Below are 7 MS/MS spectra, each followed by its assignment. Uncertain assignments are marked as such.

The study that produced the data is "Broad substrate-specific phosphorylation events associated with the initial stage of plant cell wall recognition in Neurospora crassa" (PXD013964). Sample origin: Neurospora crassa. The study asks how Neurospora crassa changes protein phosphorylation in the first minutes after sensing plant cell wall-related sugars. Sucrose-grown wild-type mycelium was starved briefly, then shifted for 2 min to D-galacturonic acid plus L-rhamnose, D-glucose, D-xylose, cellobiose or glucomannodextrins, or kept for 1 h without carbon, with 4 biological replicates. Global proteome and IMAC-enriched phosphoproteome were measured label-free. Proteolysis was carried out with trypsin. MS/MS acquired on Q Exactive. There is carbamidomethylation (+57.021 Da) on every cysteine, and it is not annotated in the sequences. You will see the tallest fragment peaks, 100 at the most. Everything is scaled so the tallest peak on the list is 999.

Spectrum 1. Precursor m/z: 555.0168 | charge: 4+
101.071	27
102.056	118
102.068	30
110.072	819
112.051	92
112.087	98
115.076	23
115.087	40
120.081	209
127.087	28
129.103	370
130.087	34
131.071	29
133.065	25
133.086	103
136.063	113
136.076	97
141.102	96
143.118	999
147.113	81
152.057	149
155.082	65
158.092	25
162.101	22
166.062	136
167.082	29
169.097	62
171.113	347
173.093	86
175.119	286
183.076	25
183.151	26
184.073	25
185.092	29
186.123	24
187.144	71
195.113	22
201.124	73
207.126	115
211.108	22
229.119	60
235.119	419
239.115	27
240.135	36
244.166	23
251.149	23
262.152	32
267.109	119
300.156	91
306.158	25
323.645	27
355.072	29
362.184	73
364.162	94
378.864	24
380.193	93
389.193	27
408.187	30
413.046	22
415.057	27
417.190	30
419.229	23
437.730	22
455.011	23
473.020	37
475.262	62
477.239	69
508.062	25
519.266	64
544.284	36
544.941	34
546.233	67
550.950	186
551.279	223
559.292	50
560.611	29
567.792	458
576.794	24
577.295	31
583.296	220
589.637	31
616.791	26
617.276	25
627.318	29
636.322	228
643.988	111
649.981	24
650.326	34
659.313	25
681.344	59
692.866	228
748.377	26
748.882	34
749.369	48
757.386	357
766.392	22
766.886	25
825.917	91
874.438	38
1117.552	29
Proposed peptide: AVEAPHEIHPAERHS[Phospho]NVSR isolated at M+1 (almost certain, 98%)
Modifications: phosphorylation on S15 | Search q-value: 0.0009 | Residues whose order the peaks leave open: A1-V2, A4-A11, E12-S15, N16-V17
Peak identities: 102.056 E immonium | 110.072 H immonium | 112.087 R-NH3 immonium | 141.102 internal AP-CO | 143.118 a2 | 158.092 y1-NH3 | 169.097 internal AP | 171.113 b2 | 175.119 y1 | 201.124 internal VE-CO | 207.126 internal PH-CO | 211.108 internal VE-H2O | 229.119 internal VE | 235.119 internal PH | 239.115 internal HE-CO | 251.149 internal IH | 262.152 y2 | 267.109 internal HE | 300.156 b3 | 306.158 internal APH | 362.184 internal HEI-H2O | 364.162 internal PHE | 380.193 internal HEI | 419.229 y7-H3PO4++ | 475.262 y4 | 519.266 y9-H3PO4++ | 544.284 y5-H3PO4 | 567.792 b11-H2O++ | 576.794 b11++ | 577.295 b11++ iso1 | 636.322 y11-H3PO4++ | 681.344 y6-H3PO4 | 692.866 y12-H3PO4++ | 757.386 y13-H3PO4++ | 825.917 y14-H3PO4++ | 874.438 y15-H3PO4++

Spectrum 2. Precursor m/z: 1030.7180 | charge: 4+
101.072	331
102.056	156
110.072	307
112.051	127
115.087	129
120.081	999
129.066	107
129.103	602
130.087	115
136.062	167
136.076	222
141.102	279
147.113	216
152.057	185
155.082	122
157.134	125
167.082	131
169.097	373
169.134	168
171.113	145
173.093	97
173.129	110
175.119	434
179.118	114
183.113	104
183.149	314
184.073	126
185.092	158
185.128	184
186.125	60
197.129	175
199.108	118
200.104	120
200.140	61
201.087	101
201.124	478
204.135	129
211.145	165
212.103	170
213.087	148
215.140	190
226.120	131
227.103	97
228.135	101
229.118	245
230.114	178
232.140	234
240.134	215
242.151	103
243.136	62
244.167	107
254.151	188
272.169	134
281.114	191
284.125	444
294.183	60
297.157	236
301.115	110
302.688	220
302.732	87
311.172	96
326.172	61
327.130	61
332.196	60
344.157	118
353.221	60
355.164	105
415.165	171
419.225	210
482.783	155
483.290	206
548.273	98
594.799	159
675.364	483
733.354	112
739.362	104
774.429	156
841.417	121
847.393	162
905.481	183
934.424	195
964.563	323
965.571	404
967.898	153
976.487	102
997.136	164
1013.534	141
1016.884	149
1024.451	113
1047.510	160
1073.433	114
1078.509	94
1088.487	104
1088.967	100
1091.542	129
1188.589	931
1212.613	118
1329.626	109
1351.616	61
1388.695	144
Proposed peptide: S[Phospho]DSDAASRGPPTHDENGEEIQTQNISIPADMVGCIIGR isolated at M+2 (about even, 50%); else SDS[Phospho]DAASRGPPTHDENGEEIQTQNISIPADMVGCIIGR isolated at M+2 (less likely, 15%); else SDSDAAS[Phospho]RGPPTHDENGEEIQTQNISIPADMVGCIIGR isolated at M+2 (less likely, 10%); else SDSDAASRGPPT[Phospho]HDENGEEIQTQNISIPADMVGCIIGR isolated at M+2 (less likely, 5%); else something unlisted (less likely, 20%)
Positional isomers that this scan does not fully resolve.
Peak identities (first sequence): 101.072 Q immonium | 102.056 E immonium | 110.072 H immonium | 175.119 y1 | 212.103 internal AAS-H2O | 230.114 internal AAS | 232.140 y2 | 284.125 internal PAD | 301.115 internal ENG | 344.157 internal TQN | 415.165 internal PADM | 594.799 y11++ | 675.364 y6 | 774.429 y7 | 905.481 y8 | 967.898 b19-H3PO4++ | 1016.884 b19++ | 1024.451 b20-H3PO4++ | 1073.433 b20++ | 1091.542 y10 | 1188.589 y11 | 1388.695 y13

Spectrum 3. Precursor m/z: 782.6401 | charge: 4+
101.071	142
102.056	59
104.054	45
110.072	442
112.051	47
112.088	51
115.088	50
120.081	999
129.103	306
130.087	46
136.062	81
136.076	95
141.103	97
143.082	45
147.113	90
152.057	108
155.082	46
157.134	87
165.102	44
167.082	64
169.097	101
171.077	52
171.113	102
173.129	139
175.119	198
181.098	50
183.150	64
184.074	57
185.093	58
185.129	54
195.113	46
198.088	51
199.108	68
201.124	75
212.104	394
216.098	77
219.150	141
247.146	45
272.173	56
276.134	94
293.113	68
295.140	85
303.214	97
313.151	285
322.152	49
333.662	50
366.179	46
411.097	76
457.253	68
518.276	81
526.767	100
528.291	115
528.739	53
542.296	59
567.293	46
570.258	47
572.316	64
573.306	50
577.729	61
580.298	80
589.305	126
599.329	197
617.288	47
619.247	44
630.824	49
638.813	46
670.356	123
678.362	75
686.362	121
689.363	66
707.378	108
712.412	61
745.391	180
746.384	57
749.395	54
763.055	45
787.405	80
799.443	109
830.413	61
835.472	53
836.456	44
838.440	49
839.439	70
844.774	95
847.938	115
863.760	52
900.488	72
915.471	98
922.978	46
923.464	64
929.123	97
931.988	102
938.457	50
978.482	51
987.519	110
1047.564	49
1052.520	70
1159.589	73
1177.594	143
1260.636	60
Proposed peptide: LAPNTPPSLFQPAPSHIT[Phospho]PPHTPTEDRK isolated at M+1 (more likely than not, 80%); else something unlisted (less likely, 20%)
Peak identities: 101.071 Q immonium | 102.056 E immonium | 110.072 H immonium | 112.088 R-NH3 immonium | 120.081 F immonium | 129.103 y1-H2O | 130.087 y1-NH3 | 147.113 y1 | 157.134 a2 | 185.129 b2 | 295.140 internal PNT-H2O | 303.214 y2 | 313.151 internal PNT | 322.152 internal PSH | 542.296 internal PPSLF | 573.306 internal PSLFQ | 580.298 y10-H2O++ | 589.305 y10++ | 630.824 y11-H3PO4++ | 670.356 internal PPSLFQ | 745.391 y6 | 847.938 y15-H3PO4++ | 931.988 y17-H3PO4++ | 1159.589 y10-H2O | 1177.594 y10 | 1260.636 y11-H3PO4

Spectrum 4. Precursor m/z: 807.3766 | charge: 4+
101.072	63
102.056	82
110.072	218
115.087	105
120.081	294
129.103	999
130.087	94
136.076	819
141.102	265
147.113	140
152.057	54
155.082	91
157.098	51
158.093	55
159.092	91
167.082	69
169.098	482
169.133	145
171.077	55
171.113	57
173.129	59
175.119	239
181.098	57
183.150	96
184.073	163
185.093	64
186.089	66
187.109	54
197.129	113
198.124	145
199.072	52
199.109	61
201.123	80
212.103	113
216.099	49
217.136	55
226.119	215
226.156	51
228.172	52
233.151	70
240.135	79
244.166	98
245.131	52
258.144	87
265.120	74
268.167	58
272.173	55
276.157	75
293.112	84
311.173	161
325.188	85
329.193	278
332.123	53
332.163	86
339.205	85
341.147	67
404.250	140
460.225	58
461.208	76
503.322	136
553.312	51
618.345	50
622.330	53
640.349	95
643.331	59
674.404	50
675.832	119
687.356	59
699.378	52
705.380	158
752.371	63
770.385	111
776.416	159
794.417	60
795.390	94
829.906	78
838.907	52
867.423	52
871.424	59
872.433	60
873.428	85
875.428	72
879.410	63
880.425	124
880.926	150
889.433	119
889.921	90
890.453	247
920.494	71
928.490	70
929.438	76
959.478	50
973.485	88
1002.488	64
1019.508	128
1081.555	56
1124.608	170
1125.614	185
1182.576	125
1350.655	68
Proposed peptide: KSFDAS[Phospho]AANVRPFSESTPAYENASDVKEK isolated at M+1 (about even, 50%); else KS[Phospho]FDASAANVRPFSESTPAYENASDVKEK isolated at M+1 (about even, 45%); else KSFDASAANVRPFS[Phospho]ESTPAYENASDVKEK isolated at M+1 (less likely, 5%)
Positional isomers that this scan does not fully resolve.
Peak identities (first sequence): 102.056 E immonium | 120.081 F immonium | 129.103 y1-H2O | 130.087 y1-NH3 | 136.076 Y immonium | 147.113 y1 | 198.124 b2-H2O | 199.109 b2-NH3 | 258.144 y2-H2O | 276.157 y2 | 332.163 internal PFS | 404.250 y3 | 460.225 b4-H2O | 461.208 b4-NH3 | 503.322 y4 | 618.345 y5 | 675.832 y12++ | 687.356 y6-H2O | 705.380 y6 | 776.416 y7 | 795.390 b15-H3PO4++ | 838.907 b16-H3PO4++ | 872.433 y8-H2O | 873.428 y8-NH3 | 889.433 b17-H3PO4++ | 890.453 y8 | 973.485 b10-H3PO4 | 1002.488 y9-NH3 | 1019.508 y9 | 1182.576 y10 | 1350.655 y12

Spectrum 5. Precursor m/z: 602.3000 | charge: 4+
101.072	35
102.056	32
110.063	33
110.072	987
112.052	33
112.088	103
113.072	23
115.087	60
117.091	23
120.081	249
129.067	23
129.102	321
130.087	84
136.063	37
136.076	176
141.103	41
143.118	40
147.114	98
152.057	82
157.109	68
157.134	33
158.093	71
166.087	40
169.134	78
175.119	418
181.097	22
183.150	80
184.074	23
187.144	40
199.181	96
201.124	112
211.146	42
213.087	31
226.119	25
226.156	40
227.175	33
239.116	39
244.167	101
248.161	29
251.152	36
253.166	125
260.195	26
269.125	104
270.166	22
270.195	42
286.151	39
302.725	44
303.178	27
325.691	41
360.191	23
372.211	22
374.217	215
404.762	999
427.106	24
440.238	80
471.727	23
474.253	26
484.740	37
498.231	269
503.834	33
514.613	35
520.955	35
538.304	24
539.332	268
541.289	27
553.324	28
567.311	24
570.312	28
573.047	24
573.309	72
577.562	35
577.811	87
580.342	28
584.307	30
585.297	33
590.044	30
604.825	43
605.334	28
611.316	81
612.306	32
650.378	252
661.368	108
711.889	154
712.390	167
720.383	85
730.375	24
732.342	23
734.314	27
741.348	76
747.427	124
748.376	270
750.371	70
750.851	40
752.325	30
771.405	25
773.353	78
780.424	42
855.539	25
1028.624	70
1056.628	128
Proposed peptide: ERPDLHHTLS[Phospho]SEDLRPPAVR isolated at M+1 (highly likely, 85%); else ERPDLHHTLSS[Phospho]EDLRPPAVR isolated at M+1 (less likely, 5%); else ERPDLHHT[Phospho]LSSEDLRPPAVR isolated at M+1 (less likely, 5%)
Positional isomers that this scan does not fully resolve.
Modifications: phosphorylation on S10 | Residues whose order the peaks leave open: E1-R2, P3-D4, H7-S10, S11-D13, L14-R15, P16-V19
Peak identities (first sequence): 102.056 a1 | 110.072 H immonium | 112.088 R-NH3 immonium | 157.109 y1-H2O | 158.093 y1-NH3 | 175.119 y1 | 213.087 internal PD | 239.116 internal HT | 251.152 internal LH | 269.125 b2-NH3 | 270.166 y5++ | 270.195 internal LR | 286.151 b2 | 404.762 y7++ | 484.740 b8-H2O++ | 498.231 b4 | 539.332 y5 | 570.312 y10++ | 604.825 y11-H3PO4++ | 611.316 b5 | 661.368 y12-H3PO4++ | 711.889 y13-H3PO4++ | 712.390 y13-H3PO4++ iso1 | 720.383 a6 | 748.376 b6 | 780.424 y14-H3PO4++

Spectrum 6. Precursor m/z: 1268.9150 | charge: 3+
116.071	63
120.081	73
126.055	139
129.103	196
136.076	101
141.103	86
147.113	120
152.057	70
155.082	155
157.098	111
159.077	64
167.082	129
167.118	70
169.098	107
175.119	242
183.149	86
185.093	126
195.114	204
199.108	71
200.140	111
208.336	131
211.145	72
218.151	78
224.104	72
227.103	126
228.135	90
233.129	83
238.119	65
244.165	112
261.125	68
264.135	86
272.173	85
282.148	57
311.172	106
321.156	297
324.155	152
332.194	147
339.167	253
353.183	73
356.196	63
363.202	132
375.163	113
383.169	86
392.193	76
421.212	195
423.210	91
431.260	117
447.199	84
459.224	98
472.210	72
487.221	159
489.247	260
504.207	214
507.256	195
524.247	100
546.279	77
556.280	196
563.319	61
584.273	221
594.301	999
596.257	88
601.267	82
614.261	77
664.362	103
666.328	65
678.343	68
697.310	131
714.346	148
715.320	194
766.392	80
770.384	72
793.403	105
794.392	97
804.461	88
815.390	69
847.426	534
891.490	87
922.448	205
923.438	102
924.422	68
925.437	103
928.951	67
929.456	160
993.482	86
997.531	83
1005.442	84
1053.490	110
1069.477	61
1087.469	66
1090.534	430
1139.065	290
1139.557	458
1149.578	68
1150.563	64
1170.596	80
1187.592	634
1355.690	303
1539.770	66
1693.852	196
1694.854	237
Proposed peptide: NS[Phospho]PTTMTPLPYNEPPPEYPGPSPAPPAEETSLSTR isolated at M+2 (about even, 45%); else NSPTTMT[Phospho]PLPYNEPPPEYPGPSPAPPAEETSLSTR isolated at M+2 (less likely, 25%); else NSPTT[Phospho]MTPLPYNEPPPEYPGPSPAPPAEETSLSTR isolated at M+2 (less likely, 10%); else NSPT[Phospho]TMTPLPYNEPPPEYPGPSPAPPAEETSLSTR isolated at M+2 (less likely, 10%)
Positional isomers that this scan does not fully resolve.
Peak identities (first sequence): 136.076 Y immonium | 175.119 y1 | 324.155 internal EPP | 339.167 internal PGPS | 353.183 internal PSPA | 363.202 y3 | 421.212 internal EPPP | 487.221 internal PPEY | 504.207 internal PYNE | 507.256 internal PGPSPA | 546.279 y5-NH3 | 563.319 y5 | 584.273 internal PPPEY | 594.301 y11++ | 614.261 b6-H3PO4 | 664.362 y6 | 678.343 y13++ | 714.346 internal PLPYNE | 715.320 b7-H3PO4 | 770.384 y15++ | 793.403 y7 | 847.426 y17++ | 922.448 y8 | 925.437 b9-H3PO4 | 928.951 y18++ | 929.456 y18++ iso1 | 993.482 y9 | 1090.534 y10 | 1139.065 y22++ | 1139.557 y22++ iso1 | 1187.592 y11 | 1355.690 y13 | 1539.770 y15 | 1693.852 y17 | 1694.854 y17 iso1

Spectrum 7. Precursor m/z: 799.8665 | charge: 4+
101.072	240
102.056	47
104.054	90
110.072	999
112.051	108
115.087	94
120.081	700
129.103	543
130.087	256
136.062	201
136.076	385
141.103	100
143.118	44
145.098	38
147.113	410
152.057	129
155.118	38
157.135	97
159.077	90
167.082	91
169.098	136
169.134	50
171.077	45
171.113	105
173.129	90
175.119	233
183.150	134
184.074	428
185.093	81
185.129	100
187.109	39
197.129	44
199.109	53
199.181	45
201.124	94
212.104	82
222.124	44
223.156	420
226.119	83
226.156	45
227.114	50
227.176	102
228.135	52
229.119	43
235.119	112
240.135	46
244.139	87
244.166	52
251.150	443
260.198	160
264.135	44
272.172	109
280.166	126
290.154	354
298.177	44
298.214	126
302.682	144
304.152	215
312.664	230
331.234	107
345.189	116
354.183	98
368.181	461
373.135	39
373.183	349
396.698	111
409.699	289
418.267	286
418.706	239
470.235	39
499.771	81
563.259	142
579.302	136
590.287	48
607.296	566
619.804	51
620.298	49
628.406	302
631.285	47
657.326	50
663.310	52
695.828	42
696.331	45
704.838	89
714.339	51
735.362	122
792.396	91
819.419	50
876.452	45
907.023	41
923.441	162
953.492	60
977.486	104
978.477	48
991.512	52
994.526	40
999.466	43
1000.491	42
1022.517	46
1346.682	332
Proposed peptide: SREPHQTYGS[Phospho]LST[Phospho]FHGTGAFGTSPISALK isolated at M+2 (less likely, 35%); else SREPHQTYGS[Phospho]LSTFHGT[Phospho]GAFGTSPISALK isolated at M+2 (less likely, 30%); else SREPHQTYGS[Phospho]LS[Phospho]TFHGTGAFGTSPISALK isolated at M+2 (less likely, 10%); else SREPHQTYGS[Phospho]LSTFHGTGAFGTS[Phospho]PISALK isolated at M+2 (less likely, 10%); else something unlisted (less likely, 15%)
Positional isomers that this scan does not fully resolve.
Peak identities (first sequence): 101.072 Q immonium | 102.056 E immonium | 110.072 H immonium | 120.081 F immonium | 129.103 y1-H2O | 130.087 y1-NH3 | 136.076 Y immonium | 147.113 y1 | 157.135 internal AL-CO | 159.077 internal GT | 167.082 internal SP-H2O | 185.093 internal SP | 185.129 internal AL | 201.124 y4-NH3++ | 227.114 b2-NH3 | 235.119 internal PH | 244.139 b2 | 260.198 y2 | 280.166 internal SPI-H2O | 298.177 internal SPI | 304.152 b5++ | 331.234 y3 | 345.189 a3 | 368.181 b6++ | 373.183 b3 | 409.699 b7-H2O++ | 418.267 y4 | 418.706 b7++ | 470.235 b4 | 563.259 b10-H3PO4++ | 579.302 a5 | 607.296 b5 | 619.804 b11-H3PO4++ | 620.298 y18+++ | 628.406 y6 | 663.310 b12-H3PO4++ | 735.362 b6 | 977.486 y19-H2O++ | 999.466 b8